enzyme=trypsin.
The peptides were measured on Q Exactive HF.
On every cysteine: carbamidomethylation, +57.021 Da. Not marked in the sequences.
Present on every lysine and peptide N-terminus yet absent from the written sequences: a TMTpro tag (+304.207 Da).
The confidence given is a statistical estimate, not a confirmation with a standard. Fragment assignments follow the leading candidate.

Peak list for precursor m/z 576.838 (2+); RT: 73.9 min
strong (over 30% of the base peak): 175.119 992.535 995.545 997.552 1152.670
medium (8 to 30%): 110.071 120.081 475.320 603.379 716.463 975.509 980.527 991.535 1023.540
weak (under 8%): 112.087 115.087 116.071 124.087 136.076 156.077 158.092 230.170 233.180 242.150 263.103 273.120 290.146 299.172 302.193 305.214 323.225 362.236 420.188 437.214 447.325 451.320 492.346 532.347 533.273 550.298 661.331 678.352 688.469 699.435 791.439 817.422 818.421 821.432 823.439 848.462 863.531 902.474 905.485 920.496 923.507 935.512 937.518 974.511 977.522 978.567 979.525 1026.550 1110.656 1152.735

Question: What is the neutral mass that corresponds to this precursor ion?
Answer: M = (m/z − 1.00728) × 2 = 1151.661 Da.

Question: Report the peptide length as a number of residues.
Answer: Number of residues: 7.

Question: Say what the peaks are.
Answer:
1152.670 → precursor
175.119 → y1
603.379 → b3
120.081 → Imm-F
716.463 → b4
475.320 → b2
978.567 → b6
362.236 → b1
273.120 → y2-NH3
158.092 → y1-NH3
420.188 → y3-NH3
112.087 → Imm-R-NH3
305.214 → cleaved tag
550.298 → y4
863.531 → b5
447.325 → a2
290.146 → y2
688.469 → a4
437.214 → y3
791.439 → y6
678.352 → y5
661.331 → y5-NH3
533.273 → y4-NH3
699.435 → b4-NH3

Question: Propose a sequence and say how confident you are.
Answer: GIQLFDR, 99%

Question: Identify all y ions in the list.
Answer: y1, y2, y3, y4, y5 and y6.

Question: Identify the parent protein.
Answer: Band 3 anion transport protein (Slc4a1, P23562), residues 818 to 824 (not unique: other genes encoding it, 2).

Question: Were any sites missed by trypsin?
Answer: Missed cleavages: none.

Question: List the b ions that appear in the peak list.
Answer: b1, b2, b3, b4, b5 and b6.